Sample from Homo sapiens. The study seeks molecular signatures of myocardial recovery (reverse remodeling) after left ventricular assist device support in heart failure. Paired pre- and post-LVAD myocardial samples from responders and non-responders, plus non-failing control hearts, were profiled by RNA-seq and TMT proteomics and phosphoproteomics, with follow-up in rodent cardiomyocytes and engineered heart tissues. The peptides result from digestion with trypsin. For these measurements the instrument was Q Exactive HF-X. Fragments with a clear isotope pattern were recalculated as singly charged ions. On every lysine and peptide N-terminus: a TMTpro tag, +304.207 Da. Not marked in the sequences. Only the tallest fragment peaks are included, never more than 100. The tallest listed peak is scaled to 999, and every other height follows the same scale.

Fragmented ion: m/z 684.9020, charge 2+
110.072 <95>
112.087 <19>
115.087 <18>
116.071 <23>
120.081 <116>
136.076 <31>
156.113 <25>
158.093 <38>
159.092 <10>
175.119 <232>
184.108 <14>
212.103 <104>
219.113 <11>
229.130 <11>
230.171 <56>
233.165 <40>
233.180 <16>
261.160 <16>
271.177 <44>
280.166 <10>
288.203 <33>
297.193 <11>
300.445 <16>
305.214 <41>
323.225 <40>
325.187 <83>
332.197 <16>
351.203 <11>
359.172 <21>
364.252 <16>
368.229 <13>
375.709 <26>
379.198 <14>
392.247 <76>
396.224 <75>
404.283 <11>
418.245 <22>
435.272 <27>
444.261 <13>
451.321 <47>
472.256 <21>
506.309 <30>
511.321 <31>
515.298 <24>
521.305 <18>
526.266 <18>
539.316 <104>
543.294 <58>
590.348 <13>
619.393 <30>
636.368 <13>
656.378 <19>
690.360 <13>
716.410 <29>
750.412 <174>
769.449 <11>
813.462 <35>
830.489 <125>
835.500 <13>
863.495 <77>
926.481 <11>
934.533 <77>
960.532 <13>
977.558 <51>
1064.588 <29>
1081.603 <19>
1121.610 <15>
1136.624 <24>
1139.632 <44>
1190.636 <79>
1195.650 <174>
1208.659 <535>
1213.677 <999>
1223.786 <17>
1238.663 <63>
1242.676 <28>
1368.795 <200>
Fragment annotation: y1 +R = 175.119, y2 +I = 288.203, y3 +F = 435.272, y4 +A = 506.309, y5 +L = 619.393, y7 +PN = 830.489, y8 +F = 977.558, b1 +S = 392.247, b2 +F = 539.316, b3 +P = 636.368, b4 +N = 750.412, b5 +L = 863.495, b6 +A = 934.533, b7 +F = 1081.603, y1-NH3 = 158.093, y2-NH3 = 271.177, y3-NH3 = 418.245, y6-NH3 = 716.410, y7-NH3 = 813.462, y8-NH3 = 960.532, b2-H2O = 521.305, a1 = 364.252, a2 = 511.321, a5 = 835.500, p = 1368.795, int. PNL = 325.187, int. LAF = 332.197, int. FPN = 359.172, int. PNLA = 396.224, int. FPNL = 472.256, int. PNLAF = 543.294, int. PNLAFI = 656.378, immonium R-NH3 = 112.087, immonium F = 120.081, cleaved tag = 305.214
Candidate: SFPNLAFIR
P(correct): 99%
PTMs: only the fixed ones; Formula: C59[13C]7H102N14[15N]2O15; Matched intensity: 42%; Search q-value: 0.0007; Organism: Homo sapiens; Precursor neutral mass: 1367.789 Da